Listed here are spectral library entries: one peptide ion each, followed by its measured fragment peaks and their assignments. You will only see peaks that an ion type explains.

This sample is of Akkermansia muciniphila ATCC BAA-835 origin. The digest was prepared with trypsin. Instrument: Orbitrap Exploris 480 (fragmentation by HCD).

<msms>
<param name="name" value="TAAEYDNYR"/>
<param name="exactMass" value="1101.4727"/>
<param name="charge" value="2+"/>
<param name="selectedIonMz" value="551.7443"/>
<moz>145.097 173.092 175.119 226.118 244.132 452.226 567.252 730.314 859.367 930.395 1001.431</moz>
<RelativeIntensity>71 63 32 10 17 18 23 68 53 100 8</RelativeIntensity>
<annotation>"a2" "b2" "y1" "b3-H2O" "b3" "y3" "y4" "y5" "y6" "y7" "y8"</annotation>
</msms>
P(correct): 99%